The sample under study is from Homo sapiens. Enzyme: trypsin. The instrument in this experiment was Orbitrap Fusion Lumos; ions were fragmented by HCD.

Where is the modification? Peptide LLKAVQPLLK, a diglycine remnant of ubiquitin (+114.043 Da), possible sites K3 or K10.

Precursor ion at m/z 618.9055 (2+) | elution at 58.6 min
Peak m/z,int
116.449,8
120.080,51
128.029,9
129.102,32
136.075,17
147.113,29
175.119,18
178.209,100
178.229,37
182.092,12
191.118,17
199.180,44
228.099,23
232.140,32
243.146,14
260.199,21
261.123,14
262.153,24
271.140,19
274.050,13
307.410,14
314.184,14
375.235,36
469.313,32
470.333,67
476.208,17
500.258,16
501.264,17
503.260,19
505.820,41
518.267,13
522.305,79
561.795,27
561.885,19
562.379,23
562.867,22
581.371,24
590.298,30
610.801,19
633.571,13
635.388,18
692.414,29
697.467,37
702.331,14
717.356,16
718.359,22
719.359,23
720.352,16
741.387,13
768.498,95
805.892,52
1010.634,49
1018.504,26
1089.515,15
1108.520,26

Modified at K3: LLK(gg)AVQPLLK. What is seen for y4 at 470.333, y6 at 697.467 and y7 at 768.498 fits K3 and does not fit K10.

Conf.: 0.99
Labelled peaks: y1-H2O at 129.102, y1 at 147.113, a2 at 199.180, y2 at 260.199, b6-H2O++ at 375.235, b3 at 469.313, y4 at 470.333, y8++ at 505.820, y6 at 697.467, y7 at 768.498, y8 at 1010.634